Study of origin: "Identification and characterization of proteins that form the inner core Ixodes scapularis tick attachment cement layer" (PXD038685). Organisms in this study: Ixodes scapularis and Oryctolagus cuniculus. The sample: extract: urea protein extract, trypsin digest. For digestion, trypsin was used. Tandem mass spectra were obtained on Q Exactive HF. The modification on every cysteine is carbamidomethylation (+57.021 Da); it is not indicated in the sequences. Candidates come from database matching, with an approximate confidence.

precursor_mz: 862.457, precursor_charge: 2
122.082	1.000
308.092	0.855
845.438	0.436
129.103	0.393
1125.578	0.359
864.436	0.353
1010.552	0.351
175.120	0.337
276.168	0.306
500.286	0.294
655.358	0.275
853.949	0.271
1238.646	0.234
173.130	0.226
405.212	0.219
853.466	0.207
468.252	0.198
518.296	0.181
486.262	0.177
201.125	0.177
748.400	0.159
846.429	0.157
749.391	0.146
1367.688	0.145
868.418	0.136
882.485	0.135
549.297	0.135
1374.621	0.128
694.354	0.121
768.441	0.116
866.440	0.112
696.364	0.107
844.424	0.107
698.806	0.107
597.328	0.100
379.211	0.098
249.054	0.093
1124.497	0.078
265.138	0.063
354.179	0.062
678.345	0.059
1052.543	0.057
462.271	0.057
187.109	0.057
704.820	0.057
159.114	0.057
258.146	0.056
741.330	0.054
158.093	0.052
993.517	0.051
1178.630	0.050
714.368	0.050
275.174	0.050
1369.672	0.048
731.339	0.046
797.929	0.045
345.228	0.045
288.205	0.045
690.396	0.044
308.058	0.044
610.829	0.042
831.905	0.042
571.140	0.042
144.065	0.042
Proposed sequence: EVKEIDQNLHIETR
Posterior probability: 0.99
Lower-ranked matches: none close
PTMs: none; Formula: C73H122N22O26; Monoisotopic mass: 1722.8901 Da; Matched intensity: 44%; Bonds covered: 13 of 13; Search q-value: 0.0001; Residues whose order the peaks leave open: none
Peak labels: y1+ +R at 175.120 | y2+ +T at 276.168 | y3+ +E at 405.212 | y4+ +I at 518.296 | y5+ +H at 655.358 | y6+ +L at 768.441 | y7+ +N at 882.485 | y8+ +Q at 1010.552 | y9+ +D at 1125.578 | y10+ +I at 1238.646 | y11+ +E at 1367.688 | y12++ +K at 748.400 | y13++ +V at 797.929 | b4+ at 486.262 | b6+ +ID at 714.368 | y1-NH3+ at 158.093 | y4-H2O+ at 500.286 | y8-NH3+ at 993.517 | y10-H2O++ at 610.829 | b4-H2O+ at 468.252 | b6-H2O+ at 696.364 | b9-NH3+ at 1052.543 | a2+ at 201.125 | parent-H2O++ at 853.466 | parent-NH3++ at 853.949 | internal-KE at 258.146